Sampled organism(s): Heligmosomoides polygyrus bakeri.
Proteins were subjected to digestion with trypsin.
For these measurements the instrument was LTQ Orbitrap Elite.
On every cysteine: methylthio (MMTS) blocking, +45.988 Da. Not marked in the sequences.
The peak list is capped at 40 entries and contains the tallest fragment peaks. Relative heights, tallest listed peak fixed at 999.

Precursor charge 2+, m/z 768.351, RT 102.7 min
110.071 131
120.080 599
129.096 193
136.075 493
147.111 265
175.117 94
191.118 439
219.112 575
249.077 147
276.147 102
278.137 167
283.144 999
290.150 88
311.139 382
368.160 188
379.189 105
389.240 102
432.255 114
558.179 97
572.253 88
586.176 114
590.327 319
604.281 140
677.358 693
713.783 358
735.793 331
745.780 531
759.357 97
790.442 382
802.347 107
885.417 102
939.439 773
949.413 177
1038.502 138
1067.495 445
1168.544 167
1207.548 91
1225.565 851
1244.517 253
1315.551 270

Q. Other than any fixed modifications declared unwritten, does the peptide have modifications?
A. None.

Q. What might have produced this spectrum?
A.
  YFGTQCLSGTGSLR, 99%

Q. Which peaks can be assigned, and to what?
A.
175.117 → y1
432.255 → y4
590.327 → y6
677.358 → y7
790.442 → y8
939.439 → y9
1067.495 → y10
1168.544 → y11
1225.565 → y12
311.139 → b2
368.160 → b3
1207.548 → y12-H2O
604.281 → y12-H2O^2+
283.144 → a2
120.080 → F immonium
136.075 → Y immonium

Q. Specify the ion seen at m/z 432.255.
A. m/z 432.255 is due to y4, that is, the last 4 residues (GSLR), charge 1+.